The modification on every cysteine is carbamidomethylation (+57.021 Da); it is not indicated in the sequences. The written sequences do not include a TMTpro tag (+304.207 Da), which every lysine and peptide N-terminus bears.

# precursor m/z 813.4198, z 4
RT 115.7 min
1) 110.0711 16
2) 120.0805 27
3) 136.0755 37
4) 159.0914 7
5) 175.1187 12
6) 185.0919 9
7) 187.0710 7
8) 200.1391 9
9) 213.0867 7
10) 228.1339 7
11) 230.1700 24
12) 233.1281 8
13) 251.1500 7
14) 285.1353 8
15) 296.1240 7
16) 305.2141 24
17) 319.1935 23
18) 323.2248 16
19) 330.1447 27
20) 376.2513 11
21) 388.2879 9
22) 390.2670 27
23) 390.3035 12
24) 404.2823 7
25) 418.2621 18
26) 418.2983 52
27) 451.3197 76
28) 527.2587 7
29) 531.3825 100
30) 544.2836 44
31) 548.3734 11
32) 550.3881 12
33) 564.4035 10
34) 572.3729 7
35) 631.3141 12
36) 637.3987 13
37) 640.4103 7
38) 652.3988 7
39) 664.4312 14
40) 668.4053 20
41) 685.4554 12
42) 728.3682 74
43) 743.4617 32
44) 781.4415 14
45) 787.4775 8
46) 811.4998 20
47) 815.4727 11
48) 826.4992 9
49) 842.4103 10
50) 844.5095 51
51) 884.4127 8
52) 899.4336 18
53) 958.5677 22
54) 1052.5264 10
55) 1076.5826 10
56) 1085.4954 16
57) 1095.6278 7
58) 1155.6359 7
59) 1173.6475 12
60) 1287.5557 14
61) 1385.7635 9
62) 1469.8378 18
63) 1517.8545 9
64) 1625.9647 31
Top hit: LIPDTPYSVNIVALYSDGEGNPSPSQGR
How sure: 90%
Modifications: only the fixed ones
Elemental formula: C137[13C]7H225N35[15N]2O48
Precursor mass error: +0.7 ppm
Matched intensity: 49%
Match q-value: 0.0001
Organism: Mus musculus
Peak identities: 136.0755 (Y immonium), 175.1187 (y1), 185.0919 (int(PS)), 187.0710 (int(GE)), 200.1391 (int(NI-CO)), 213.0867 (int(PD)), 228.1339 (int(NI)), 305.2141 (tag ion), 390.3035 (a1), 418.2983 (b1), 527.2587 (y5-NH3), 531.3825 (b2), 544.2836 (y5), 631.3141 (y6), 728.3682 (y7), 743.4617 (b4), 826.4992 (b5-H2O), 842.4103 (y8), 844.5095 (b5), 899.4336 (y9), 1085.4954 (y11), 1173.6475 (b8-H2O), 1287.5557 (y13), 1517.8545 (b11)

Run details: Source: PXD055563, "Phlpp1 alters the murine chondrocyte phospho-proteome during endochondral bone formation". Origin (species): Mus musculus. Experimental condition: material: chondrocytes; extract: total protein (unenriched); fraction: 08. The proteins had been digested by trypsin. Acquisition was done on Orbitrap Fusion Lumos.